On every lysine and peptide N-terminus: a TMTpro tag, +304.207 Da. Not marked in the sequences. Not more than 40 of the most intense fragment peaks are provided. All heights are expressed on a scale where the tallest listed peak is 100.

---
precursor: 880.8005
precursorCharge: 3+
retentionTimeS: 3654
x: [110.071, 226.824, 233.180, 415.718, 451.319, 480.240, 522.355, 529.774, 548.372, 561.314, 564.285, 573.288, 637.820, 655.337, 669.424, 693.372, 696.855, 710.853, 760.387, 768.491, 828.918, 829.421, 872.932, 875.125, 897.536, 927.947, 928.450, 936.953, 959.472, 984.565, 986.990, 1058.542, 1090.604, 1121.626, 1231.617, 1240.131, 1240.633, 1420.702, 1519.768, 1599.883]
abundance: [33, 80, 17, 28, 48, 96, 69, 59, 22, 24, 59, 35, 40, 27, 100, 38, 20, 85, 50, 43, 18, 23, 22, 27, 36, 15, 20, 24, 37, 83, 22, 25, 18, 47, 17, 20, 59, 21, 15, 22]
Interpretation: TTGEHEVSFQVHSEVFAK (confident)
Modifications: only the fixed ones; Formula: C106[13C]14H184N26[15N]4O36; Theoretical neutral mass: 2639.3841 Da; Backbone bonds with an ion: 13 of 17; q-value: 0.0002; Residues whose order the peaks leave open: T1-E4, F9-Q10
Ion assignments: y1+ at 451.32, y2+ at 522.36, y3+ at 669.42, y4+ at 768.49, y5+ at 897.54, y6+ at 984.57, y7+ at 1121.63, y7++ at 561.31, b4+ at 693.37, b5++ at 415.72, b6+ at 959.47, b6++ at 480.24, b7+ at 1058.54, b7++ at 529.77, b8++ at 573.29, b10+ at 1420.70, b10++ at 710.85, b11+ at 1519.77, b11++ at 760.39, b12++ at 828.92, b14++ at 936.95, b8-H2O++ at 564.29, b9-H2O++ at 637.82, b14-H2O++ at 927.95, prec-NH3+++ at 875.13, Imm-H at 110.07, b12++ iso1 at 829.42, b14-H2O++ iso1 at 928.45

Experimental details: Digestion enzyme: trypsin. MS instrument: Orbitrap Fusion Lumos.